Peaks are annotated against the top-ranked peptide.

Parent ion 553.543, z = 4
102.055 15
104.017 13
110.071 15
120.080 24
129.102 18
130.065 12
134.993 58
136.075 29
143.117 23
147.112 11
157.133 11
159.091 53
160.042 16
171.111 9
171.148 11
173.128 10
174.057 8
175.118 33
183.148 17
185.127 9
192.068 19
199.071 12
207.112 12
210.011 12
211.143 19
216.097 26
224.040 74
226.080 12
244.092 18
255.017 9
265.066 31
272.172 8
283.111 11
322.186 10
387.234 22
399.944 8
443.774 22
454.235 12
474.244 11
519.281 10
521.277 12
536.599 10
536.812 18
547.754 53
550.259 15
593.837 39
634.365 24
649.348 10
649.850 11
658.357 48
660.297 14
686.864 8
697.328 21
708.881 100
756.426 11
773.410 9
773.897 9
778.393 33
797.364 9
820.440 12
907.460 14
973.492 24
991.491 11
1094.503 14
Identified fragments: 159.091 [imm(W)] | 547.754 [y10++] | 175.118 [y1] | 634.365 [b6] | 110.071 [imm(H)] | 102.055 [imm(E)] | 1094.503 [y10] | 820.440 [b7] | 521.277 [b5] | 474.244 [y4] | 322.186 [b3] | 797.364 [y7] | 272.172 [y2]
Proposed peptide: LHAAQLWIALPAEHADMAPR
Est. probability: 0.90
Close rivals: none in contention
PTMs: none
Elemental formula: C100H155N29O26S
Calculated monoisotopic mass: 2210.1419 Da
Matched intensity: 21%
Observed mass: 2210.143 Da

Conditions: Digested with trypsin. MS instrument: Q Exactive HF.